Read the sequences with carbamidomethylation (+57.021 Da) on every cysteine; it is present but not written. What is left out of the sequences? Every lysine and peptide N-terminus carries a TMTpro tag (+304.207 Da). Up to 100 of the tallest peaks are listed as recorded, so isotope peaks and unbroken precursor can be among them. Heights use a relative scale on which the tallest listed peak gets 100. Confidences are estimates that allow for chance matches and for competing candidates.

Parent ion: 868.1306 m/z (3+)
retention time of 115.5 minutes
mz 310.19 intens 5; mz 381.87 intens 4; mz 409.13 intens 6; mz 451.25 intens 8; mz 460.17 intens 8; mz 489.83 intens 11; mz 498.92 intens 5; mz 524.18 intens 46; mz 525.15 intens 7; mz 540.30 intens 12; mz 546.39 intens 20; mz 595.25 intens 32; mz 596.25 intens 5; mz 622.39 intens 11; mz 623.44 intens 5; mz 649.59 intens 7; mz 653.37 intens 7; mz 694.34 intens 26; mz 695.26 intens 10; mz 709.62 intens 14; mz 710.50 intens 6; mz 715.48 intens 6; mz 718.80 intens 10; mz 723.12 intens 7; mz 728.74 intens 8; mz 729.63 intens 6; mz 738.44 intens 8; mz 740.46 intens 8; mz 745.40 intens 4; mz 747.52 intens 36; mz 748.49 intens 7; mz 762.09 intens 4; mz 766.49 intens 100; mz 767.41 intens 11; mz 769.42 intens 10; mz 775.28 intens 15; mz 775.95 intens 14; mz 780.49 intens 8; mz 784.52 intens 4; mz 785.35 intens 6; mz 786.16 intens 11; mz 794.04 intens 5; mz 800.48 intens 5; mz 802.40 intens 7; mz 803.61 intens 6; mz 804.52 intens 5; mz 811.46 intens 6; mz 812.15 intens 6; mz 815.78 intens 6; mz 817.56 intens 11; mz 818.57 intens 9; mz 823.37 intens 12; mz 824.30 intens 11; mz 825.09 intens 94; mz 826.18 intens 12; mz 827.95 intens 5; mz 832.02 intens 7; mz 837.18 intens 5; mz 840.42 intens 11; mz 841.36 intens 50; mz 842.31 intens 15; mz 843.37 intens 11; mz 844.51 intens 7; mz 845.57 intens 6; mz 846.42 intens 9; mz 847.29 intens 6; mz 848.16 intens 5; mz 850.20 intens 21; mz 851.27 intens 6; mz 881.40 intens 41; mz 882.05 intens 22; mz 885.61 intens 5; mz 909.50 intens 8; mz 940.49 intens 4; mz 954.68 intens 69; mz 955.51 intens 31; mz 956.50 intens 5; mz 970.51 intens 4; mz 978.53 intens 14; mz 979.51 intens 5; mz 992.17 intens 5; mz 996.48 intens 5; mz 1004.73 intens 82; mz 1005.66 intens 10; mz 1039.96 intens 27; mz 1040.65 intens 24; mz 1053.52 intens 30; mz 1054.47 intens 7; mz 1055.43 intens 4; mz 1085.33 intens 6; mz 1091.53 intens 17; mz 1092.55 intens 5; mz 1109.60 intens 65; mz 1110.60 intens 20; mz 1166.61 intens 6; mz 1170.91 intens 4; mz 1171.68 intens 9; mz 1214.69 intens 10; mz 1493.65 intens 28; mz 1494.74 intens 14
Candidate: FAVSAESLPETLVIFVADM(ox)SR [99%]
Monoisotopic mass: 2601.3685 Da | Explained intensity: 63% | Source protein: Cytoplasmic dynein 1 light intermediate chain 2 (DYNC1LI2, O43237) | Residues: 121-141 | Measured neutral mass: 2601.370 Da
Labelled peaks: 766.49: b12-18^2 | 825.09: b13^2 | 1004.73: b16^2 | 954.68: b15^2 or y8 | 1109.60: b8 | 841.36: y7 | 524.18: y4 | 881.40: b14^2 | 747.52: y13^2 | 595.25: y5 | 1053.52: y9 | 1493.65: y13 | 694.34: y6 | 1040.65: y19^2 | 1110.60: b8 13C | 1091.53: b8-18 | 775.28: b12^2 | 842.31: y7 13C | 1494.74: y13 13C | 978.53: b7-18 | 823.37: y7-18 | 622.39: b3 | 1214.69: b20^2 | 695.26: y6 13C | 718.80: b11^2 | 909.50: b6 | 780.49: b5 | 1054.47: y9 13C | 525.15: y4 13C | 409.13: y3 | 1166.61: y10 | 1092.55: b8-18 13C | 596.25: y5 13C | 979.51: b7-18 13C | 996.48: b7 | 623.44: b3 13C

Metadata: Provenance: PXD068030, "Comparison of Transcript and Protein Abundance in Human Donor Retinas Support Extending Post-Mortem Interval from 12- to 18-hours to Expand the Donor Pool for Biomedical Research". Sample: Homo sapiens. Recorded for this sample: material: retina (macular punch inferior to fovea); mixed in multiplex: post-mortem interval 12 h and 18 h, 7 donors; fraction: high pH fraction 30% acetonitrile. The peptides result from digestion with trypsin. Instrument: Orbitrap Eclipse; fragmentation: CID. The fragment scans are low resolution (about ±0.5 m/z).